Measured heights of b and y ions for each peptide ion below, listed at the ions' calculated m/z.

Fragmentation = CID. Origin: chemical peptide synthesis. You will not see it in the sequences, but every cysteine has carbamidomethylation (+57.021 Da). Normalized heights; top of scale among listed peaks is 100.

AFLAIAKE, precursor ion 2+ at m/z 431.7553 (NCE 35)
- 148.060  38.0 y1
- 219.113  56.0 b2
- 276.155  16.0 y2
- 322.703  14.0 y6^2
- 332.197  42.0 b3
- 347.193  36.0 y3
- 358.229  23.0 b7^2
- 396.237  5.0 y7^2
- 403.234  42.0 b4
- 460.277  44.0 y4
- 516.318  32.0 b5
- 531.314  79.0 y5
- 587.355  38.0 b6
- 644.398  100.0 y6
- 715.450  81.0 b7
- 791.466  1.0 y7

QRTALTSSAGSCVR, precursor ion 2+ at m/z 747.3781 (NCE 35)
- 285.167  8.2 b2
- 386.215  4.1 b3
- 412.190  4.1 y8^2
- 423.227  6.1 b8^2
- 434.218  4.1 y3
- 457.252  2.0 b4
- 458.746  4.1 b9^2
- 487.257  6.1 b10^2
- 519.256  4.1 y10^2
- 521.250  4.1 y4
- 570.336  10.2 b5
- 578.271  8.2 y5
- 649.309  12.2 y6
- 660.322  2.0 b13^2
- 671.383  10.2 b6
- 683.349  100.0 y13^2
- 736.341  10.2 y7
- 823.373  20.4 y8
- 845.448  4.1 b8
- 916.485  10.2 b9
- 924.420  34.7 y9
- 973.506  4.1 b10
- 1037.504  12.2 y10
- 1060.538  10.2 b11
- 1108.542  16.3 y11
- 1209.589  38.8 y12
- 1220.569  2.0 b12
- 1319.637  12.2 b13

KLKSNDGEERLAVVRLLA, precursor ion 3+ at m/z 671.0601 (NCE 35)
- 242.186  3.0 b2
- 370.281  3.0 b3
- 472.324  1.0 y4
- 505.845  15.0 y9^2
- 570.367  57.0 y10^2
- 571.356  8.0 b5
- 579.299  4.0 b10^2
- 634.888  2.0 y11^2
- 635.841  7.0 b11^2
- 663.399  56.0 y12^2
- 686.383  13.0 b6
- 720.894  10.0 b13^2
- 741.498  4.0 y7
- 770.428  2.0 b14^2
- 777.934  15.0 y14^2
- 821.450  100.0 y15^2
- 854.582  9.0 y8
- 872.447  13.0 b8
- 885.497  95.0 y16^2
- 942.039  74.0 y17^2
- 1001.490  2.0 b9
- 1325.790  2.0 y12

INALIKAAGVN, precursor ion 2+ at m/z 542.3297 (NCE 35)
- 228.134  24.3 b2
- 232.129  4.1 y2
- 289.151  12.2 y3
- 299.171  36.5 b3
- 327.221  2.7 b6^2
- 360.188  4.1 y4
- 362.739  2.7 b7^2
- 393.248  6.8 y8^2
- 398.258  5.4 b8^2
- 412.255  39.2 b4
- 426.769  91.9 b9^2
- 428.766  40.6 y9^2
- 431.225  9.5 y5
- 476.303  43.2 b10^2
- 485.788  28.4 y10^2
- 525.340  100.0 b5
- 559.320  55.4 y6
- 653.434  5.4 b6
- 672.404  74.3 y7
- 724.472  13.5 b7
- 785.488  36.5 y8
- 795.509  32.4 b8
- 852.530  9.5 b9
- 856.525  56.7 y9
- 951.599  37.8 b10
- 970.568  5.4 y10

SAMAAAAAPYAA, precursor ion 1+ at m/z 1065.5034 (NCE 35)
- 421.208  4.0 y4
- 432.191  2.0 b5
- 492.245  5.0 y5
- 503.228  8.0 b6
- 563.282  3.0 y6
- 574.265  20.0 b7
- 634.320  2.0 y7
- 645.302  100.0 b8
- 705.357  1.0 y8
- 742.355  2.0 b9
- 776.394  5.0 y9
- 905.419  18.0 b10
- 976.456  73.0 b11
- 978.471  2.0 y11

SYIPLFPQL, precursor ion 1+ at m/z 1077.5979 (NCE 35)
- 357.213  25.0 y3
- 461.239  1.0 b4
- 504.282  13.0 y4
- 574.324  2.0 b5
- 714.419  100.0 y6
- 721.392  89.0 b6
- 818.445  4.0 b7
- 827.503  12.0 y7
- 946.503  10.0 b8